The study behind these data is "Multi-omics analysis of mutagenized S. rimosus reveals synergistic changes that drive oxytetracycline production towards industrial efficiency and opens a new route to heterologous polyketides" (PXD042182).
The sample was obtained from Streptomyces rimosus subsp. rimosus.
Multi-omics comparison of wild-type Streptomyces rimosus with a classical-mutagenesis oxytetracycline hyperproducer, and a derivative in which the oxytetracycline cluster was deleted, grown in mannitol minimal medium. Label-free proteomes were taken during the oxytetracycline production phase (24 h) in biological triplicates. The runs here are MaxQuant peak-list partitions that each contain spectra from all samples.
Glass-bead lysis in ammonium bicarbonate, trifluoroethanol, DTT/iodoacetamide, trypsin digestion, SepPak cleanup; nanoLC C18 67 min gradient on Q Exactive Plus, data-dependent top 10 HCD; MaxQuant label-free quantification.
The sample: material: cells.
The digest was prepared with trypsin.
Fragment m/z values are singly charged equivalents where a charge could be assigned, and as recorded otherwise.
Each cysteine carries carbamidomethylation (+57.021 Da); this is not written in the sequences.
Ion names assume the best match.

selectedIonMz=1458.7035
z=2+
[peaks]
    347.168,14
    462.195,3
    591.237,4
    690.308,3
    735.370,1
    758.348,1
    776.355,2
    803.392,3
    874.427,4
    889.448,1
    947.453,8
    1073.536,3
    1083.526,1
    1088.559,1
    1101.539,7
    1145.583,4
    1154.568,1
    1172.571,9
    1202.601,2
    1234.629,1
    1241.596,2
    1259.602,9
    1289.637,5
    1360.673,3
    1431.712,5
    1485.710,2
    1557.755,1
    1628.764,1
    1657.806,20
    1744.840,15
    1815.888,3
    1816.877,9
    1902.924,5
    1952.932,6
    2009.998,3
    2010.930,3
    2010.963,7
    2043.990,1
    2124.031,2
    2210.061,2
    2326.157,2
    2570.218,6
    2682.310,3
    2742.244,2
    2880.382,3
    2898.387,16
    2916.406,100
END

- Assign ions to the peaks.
  2916.406 (prec+); 1657.806 (y17+); 1744.840 (y18+); 347.168 (y3+); 1259.602 (b14+); 1172.571 (b13+); 1101.539 (b12+); 1952.932 (y20+); 1289.637 (y13+); 1431.712 (y15+); 591.237 (y5+); 874.427 (y8+); 1145.583 (y11+); 1360.673 (y14+); 1073.536 (a12+); 2682.310 (y29+); 690.308 (y6+); 1815.888 (y19+); 462.195 (y4+); 803.392 (y7+); 2210.061 (y23+); 1202.601 (y12+); 1241.596 (b14-H2O+); 1485.710 (b16+); 2326.157 (b26+); 776.355 (b9-H2O+); 1083.526 (b12-H2O+); 889.448 (b10-H2O+); 1088.559 (y10+); 1154.568 (b13-H2O+)

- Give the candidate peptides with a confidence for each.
  1) FSGGTSGLSIGHASPEAASGGTIALVEDGDR (prob. 0.99)

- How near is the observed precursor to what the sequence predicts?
  Theoretical m/z = 1458.7021, thus error = +0.9 ppm.

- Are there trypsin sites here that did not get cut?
  Zero.

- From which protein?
  Dihydroxy-acid dehydratase (ilvD, A0ABY3Z167), residues 531 to 561.

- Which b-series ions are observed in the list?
  b12, b13, b14, b16 and b26.